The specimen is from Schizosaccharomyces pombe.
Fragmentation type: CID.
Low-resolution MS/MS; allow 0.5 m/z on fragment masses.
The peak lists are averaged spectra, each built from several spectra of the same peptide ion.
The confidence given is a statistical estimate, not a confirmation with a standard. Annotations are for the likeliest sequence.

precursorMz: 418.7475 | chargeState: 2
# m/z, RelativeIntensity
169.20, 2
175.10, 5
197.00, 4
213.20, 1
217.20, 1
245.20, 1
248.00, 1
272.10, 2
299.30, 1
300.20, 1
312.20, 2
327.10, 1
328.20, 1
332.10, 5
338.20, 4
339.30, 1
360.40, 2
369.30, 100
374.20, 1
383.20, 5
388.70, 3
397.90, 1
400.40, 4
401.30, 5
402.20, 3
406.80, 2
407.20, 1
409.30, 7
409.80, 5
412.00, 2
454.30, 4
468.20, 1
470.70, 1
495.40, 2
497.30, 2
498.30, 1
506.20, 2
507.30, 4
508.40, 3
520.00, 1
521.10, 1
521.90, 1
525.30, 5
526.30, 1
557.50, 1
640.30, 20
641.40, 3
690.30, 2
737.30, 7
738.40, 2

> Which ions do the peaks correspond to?
197.00 is b2, 369.30 is y7 2+, 383.20 is b4, 409.80 is parent-H2O 2+, 454.30 is y4, 507.30 is y5-H2O, 525.30 is y5, 526.30 is y5 isotope, 640.30 is y6, 641.40 is y6 isotope, 690.30 is b7, 737.30 is y7, 738.40 is y7 isotope

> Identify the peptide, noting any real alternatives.
VPDAPPIK
Chance of being right: 0.99

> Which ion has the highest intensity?
It is y7 2+ at m/z 369.30: the last 7 residues (PDAPPIK), charge 2+.